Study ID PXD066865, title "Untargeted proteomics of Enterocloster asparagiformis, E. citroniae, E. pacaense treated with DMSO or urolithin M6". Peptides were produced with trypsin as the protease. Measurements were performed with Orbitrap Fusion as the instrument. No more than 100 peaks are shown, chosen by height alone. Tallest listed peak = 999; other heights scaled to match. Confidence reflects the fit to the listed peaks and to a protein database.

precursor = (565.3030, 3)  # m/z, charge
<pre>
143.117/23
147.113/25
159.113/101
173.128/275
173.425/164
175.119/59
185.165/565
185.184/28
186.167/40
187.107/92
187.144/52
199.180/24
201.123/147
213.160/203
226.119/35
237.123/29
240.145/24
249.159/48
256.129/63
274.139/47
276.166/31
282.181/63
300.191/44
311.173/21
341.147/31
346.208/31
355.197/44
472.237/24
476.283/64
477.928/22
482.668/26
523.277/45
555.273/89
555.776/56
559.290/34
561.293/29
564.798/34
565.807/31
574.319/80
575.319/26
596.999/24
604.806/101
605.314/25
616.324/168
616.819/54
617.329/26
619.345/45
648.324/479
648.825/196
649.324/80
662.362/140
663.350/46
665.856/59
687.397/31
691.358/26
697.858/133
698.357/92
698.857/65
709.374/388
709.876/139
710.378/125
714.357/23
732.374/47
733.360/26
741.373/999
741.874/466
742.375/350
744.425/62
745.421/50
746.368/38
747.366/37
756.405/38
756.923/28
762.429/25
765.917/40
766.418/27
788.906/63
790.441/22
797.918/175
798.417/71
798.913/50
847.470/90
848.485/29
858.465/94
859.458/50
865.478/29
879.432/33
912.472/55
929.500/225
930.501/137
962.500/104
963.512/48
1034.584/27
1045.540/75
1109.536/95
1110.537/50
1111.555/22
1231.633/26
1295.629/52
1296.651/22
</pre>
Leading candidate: VLSVSVM[Oxidation]DGKWSITR [0.99]
Modified residues: oxidation on M7
Cleavages seen: 12 of 14
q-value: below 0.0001
Protein: Aminoglycoside phosphotransferase domain-containing protein (CLOSTASPAR_00705, C0CUL3)
Residues: 55-69
Species: [Clostridium] asparagiforme
Precursor neutral mass: 1692.887 Da
Order taken from the database: G9-K10, S12-I13
Assignments: 741.373 (y13²⁺) | 185.165 (a2) | 648.324 (y11²⁺) | 741.874 (y13²⁺ M+1) | 709.374 (y13-CH4SO²⁺) | 742.375 (y13²⁺ M+2) | 173.128 (int. LS-CO) | 213.160 (b2) | 648.825 (y11²⁺ M+1) | 797.918 (y14²⁺) | 616.324 (y11-CH4SO²⁺) | 201.123 (int. LS) | 662.362 (y5) | 709.876 (y13-CH4SO²⁺ M+1) | 697.858 (y12²⁺) | 710.378 (y13-CH4SO²⁺ M+2) | 962.500 (y8) | 604.806 (y10²⁺) | 159.113 (int. SV-CO) | 1109.536 (y9) | 698.357 (y12²⁺ M+1) | 187.107 (int. SV) | 847.470 (y7) | 555.273 (y9²⁺) | 649.324 (y11²⁺ M+2) | 1045.540 (y9-CH4SO) | 798.417 (y14²⁺ M+1) | 698.857 (y12²⁺ M+2) | 476.283 (y4) | 282.181 (b3-H2O) | 256.129 (int. SVS-H2O) | 788.906 (y14-H2O²⁺) | 665.856 (y12-CH4SO²⁺) | 175.119 (y1) | 555.776 (y9²⁺ M+1) | 1295.629 (y11) | 798.913 (y14²⁺ M+2) | 1110.537 (y9 M+1) | 732.374 (y13-H2O²⁺) | 274.139 (int. SVS) | 523.277 (y9-CH4SO²⁺) | 300.191 (b3) | 765.917 (y14-CH4SO²⁺) | 186.167 (a2 M+1) | 276.166 (y2) | 766.418 (y14-CH4SO²⁺ M+1) | 1231.633 (y11-CH4SO) | 605.314 (y10²⁺ M+1)